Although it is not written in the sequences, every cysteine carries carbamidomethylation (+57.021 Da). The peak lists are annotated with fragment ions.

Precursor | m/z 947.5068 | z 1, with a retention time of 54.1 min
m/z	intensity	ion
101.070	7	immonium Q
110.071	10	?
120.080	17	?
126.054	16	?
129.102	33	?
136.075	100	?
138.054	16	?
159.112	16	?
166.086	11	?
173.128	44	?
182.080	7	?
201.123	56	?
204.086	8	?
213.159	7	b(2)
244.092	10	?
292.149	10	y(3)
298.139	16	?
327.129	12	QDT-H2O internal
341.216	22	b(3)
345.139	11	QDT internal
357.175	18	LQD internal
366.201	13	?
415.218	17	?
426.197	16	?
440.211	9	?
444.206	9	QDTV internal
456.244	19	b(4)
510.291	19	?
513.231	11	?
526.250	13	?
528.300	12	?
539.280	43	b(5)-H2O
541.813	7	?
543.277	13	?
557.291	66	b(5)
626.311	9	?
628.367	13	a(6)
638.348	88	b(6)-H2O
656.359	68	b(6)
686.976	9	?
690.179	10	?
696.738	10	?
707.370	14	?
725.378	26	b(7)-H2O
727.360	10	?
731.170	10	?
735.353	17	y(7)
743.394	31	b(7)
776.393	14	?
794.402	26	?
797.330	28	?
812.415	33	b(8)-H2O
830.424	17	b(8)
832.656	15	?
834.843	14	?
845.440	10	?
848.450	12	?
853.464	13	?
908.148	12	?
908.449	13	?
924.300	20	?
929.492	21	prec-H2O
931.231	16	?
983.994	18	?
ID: VLQDTVSSV
Confidence in the match: 99%
Mods: none
Molecular formula: C40H70N10O16
Mass error: +2.5 ppm
Bonds covered: 7 of 8
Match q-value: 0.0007
Order taken from the database: V1-L2

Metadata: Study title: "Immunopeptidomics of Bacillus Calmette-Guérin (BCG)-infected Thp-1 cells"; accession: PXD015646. Recorded for this sample: organism: Homo sapiens infected with Mycobacterium bovis BCG; strain: THP-1; material: macrophage-like cells (PMA-differentiated); treatment: infection with BCG-GFP; extract: HLA class I-bound peptides (W6/32 immunoprecipitation); fraction: pooled even HPLC fractions. The peptides were analyzed without enzymatic digestion. The measurements were made on Orbitrap Fusion Lumos.